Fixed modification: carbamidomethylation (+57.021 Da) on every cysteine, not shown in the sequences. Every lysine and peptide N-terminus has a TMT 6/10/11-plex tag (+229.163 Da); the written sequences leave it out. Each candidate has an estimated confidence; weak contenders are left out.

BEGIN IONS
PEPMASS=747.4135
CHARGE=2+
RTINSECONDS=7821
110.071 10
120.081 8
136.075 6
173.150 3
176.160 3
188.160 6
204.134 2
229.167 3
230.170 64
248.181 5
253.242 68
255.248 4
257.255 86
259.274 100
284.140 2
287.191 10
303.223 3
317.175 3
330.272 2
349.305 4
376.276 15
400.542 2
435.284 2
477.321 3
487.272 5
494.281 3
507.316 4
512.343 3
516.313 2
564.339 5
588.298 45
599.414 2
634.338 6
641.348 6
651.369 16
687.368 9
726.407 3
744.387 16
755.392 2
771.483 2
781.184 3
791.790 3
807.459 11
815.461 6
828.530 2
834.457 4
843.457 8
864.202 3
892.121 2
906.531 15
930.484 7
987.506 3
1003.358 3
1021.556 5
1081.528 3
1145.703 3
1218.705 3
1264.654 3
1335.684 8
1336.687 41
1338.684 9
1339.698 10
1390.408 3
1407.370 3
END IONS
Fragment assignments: 376.276 is y(1); 507.316 is y(2); 564.339 is y(3); 651.369 is y(4); 807.459 is y(6); 906.531 is y(7); 1021.556 is y(8); 287.191 is b(1); 588.298 is b(3); 687.368 is b(4); 744.387 is b(5); 843.457 is b(6); 930.484 is b(7); 987.506 is b(8); 634.338 is y(4)-NH3; 815.461 is a(6); 230.170 is tag ion
Likeliest peptide: GWDVGVSGMK (high)
Molecular formula: C61[13C]8H110N14[15N]2O18S; Calculated mass: 1492.8114 Da; Mass error: +0.7 ppm; Explained intensity: 35%; Bonds covered: 9 of 9; From protein: peptidylprolyl isomerase (MGAL_10B081786, A0A8B6C2S6); Neutral mass: 1492.812 Da; Order not shown by the fragments: none

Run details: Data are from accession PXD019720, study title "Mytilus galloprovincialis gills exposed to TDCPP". Biological source: Mytilus galloprovincialis. The sample: run type: fraction series; material: gills; mixed conditions: control, solvent control (acetone) and TDCPP 10 µg/L at 7 and 28 days; extract: high pH reversed-phase peptide fraction; fraction: fraction 6. Proteins were cut into peptides with trypsin. Spectrometer: LTQ Orbitrap Elite.